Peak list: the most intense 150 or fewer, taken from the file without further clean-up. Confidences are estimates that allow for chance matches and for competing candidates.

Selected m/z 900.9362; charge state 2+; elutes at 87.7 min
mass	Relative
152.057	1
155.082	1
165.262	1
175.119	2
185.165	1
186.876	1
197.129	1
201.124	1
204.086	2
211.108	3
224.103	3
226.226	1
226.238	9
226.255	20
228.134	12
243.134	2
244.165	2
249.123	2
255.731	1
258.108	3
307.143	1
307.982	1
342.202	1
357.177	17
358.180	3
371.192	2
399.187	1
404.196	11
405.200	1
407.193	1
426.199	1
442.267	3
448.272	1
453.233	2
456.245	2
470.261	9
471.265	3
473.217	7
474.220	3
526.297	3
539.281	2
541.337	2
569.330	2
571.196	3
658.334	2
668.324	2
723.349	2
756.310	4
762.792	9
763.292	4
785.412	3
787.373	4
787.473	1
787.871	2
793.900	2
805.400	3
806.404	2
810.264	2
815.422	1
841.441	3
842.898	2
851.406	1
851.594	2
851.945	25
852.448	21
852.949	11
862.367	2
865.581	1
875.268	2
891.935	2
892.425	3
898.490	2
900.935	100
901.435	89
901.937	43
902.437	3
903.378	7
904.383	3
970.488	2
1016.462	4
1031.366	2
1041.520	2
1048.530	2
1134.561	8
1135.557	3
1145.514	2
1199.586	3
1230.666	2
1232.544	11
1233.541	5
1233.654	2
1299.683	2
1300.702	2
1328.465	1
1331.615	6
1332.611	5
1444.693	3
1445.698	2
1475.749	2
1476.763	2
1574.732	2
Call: VQEIVSEIFGKS[Phospho]PC[Carbamidomethyl]K
Estimated confidence: firm, 99%
Formula: C76H126N19O27PS
Monoisotopic mass: 1799.8529 Da
Mass error: +2.8 ppm
Matched intensity: 81%
Bond coverage: 12 of 14
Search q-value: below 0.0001
Annotation: 211.108: b(2)-17, 228.134: b(2), 243.134: internal-EI, 258.108: internal-QE, 307.143: y(2), 342.202: internal-EIV, 357.177: b(3), 358.180: b(3) isotope, 371.192: internal-QEI, 404.196: y(3), 405.200: y(3) isotope, 442.267: a(4), 453.233: b(4)-17, 470.261: b(4), 471.265: b(4) isotope, 473.217: y(4)-98, 474.220: y(4)-98 isotope, 541.337: a(5), 569.330: b(5), 571.196: y(4), 658.334: y(6)-98, 756.310: y(6), 785.412: b(7), 787.373: y(13)(2+), 787.871: y(13)(2+) isotope, 805.400: y(7)-98, 806.404: y(7)-98 isotope, 842.898: y(14)-17(2+), 851.406: y(14)(2+), 851.945: precursor-98(2+), 852.448: precursor-98(2+) isotope, 852.949: precursor-98(2+) 2nd isotope, 891.935: precursor-18(2+), 892.425: precursor-17(2+), 898.490: b(8), 900.935: precursor(2+), 901.435: precursor(2+) isotope, 901.937: precursor(2+) 2nd isotope, 902.437: precursor(2+) 3rd isotope, 903.378: y(7), 904.383: y(7) isotope, 1016.462: y(8), 1134.561: y(10)-98, 1135.557: y(10)-98 isotope, 1145.514: y(9), 1230.666: b(11), 1232.544: y(10), 1233.541: y(10) isotope, 1299.683: b(12)-98, 1331.615: y(11), 1332.611: y(11) isotope, 1444.693: y(12), 1445.698: y(12) isotope, 1475.749: y(13)-98, 1476.763: y(13)-98 isotope

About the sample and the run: The sample comes from Arabidopsis thaliana. Sample details: strain: Col-0; genotype: wild type; material: root; treatment: abscisic acid (ABA); dose: 50 µM; time: 0 min; extract: phosphopeptide enrichment (HAMMOC). The protein sample was treated with trypsin for digestion. Acquired on Q Exactive with HCD.